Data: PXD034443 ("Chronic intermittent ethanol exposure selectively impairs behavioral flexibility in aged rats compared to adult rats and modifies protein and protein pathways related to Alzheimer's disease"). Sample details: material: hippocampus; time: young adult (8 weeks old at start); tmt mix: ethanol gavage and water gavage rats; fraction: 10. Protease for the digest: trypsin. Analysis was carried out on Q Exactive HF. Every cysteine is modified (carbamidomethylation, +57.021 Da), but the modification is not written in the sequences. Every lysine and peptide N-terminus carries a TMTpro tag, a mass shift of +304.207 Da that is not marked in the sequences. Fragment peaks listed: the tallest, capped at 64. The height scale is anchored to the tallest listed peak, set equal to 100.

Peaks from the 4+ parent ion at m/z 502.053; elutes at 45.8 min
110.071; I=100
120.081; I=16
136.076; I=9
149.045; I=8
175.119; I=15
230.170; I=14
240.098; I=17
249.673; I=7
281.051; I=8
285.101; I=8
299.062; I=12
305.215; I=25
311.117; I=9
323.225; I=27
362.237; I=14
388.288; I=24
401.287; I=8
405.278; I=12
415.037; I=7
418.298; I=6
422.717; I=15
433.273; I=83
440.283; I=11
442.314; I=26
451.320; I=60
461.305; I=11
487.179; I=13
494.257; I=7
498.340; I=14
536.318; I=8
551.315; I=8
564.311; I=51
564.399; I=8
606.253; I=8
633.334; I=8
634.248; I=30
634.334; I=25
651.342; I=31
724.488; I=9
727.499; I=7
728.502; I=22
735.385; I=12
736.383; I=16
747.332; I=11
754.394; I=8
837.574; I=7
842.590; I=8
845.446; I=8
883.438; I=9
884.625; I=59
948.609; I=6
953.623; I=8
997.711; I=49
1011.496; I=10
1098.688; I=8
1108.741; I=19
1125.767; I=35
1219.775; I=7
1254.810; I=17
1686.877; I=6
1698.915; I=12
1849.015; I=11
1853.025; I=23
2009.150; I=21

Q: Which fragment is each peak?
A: cleaved tag = 305.215, b1 = 362.237, a2 = 405.278, b2 = 433.273, y2 2+ = 442.314, y1 = 451.320, a3 = 536.318, b3 = 564.311, b4-H2O = 633.334, b4 = 651.342

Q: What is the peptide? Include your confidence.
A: GAMSTEQIKK (high)